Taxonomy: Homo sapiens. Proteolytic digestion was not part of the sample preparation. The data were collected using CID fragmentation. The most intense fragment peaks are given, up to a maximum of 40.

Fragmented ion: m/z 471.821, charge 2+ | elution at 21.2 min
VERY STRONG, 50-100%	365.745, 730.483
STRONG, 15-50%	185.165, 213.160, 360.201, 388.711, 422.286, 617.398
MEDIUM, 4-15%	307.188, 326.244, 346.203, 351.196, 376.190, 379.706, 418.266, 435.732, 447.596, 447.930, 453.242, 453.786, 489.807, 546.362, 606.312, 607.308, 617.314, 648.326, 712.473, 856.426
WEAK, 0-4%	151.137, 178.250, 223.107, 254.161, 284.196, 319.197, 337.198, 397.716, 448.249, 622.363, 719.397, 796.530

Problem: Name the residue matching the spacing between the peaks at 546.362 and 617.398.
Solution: Spacing 71.036 -> alanine (A), residue mass 71.037.

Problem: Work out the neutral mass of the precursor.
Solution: 941.627 Da. Working: subtract the proton mass 1.00728 from the m/z, then multiply by 2.

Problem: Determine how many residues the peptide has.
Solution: The peptide has 9 residues.

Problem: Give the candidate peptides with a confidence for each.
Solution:
- VIIAKVTAK: 98%

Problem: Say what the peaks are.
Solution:
185.165	a2
213.160	b2
319.197	y3
326.244	b3
365.745	y7²⁺
418.266	y4
422.286	y8²⁺
546.362	y5
617.398	y6
712.473	y7-H2O
730.483	y7
796.530	b8

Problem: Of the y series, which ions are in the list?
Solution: y3, y4, y5, y6, y7 and y8.

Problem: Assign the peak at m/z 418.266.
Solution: mz=418.266; ion=y4; description=the last 4 residues (VTAK), charge 1+

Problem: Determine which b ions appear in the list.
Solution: b2, b3 and b8.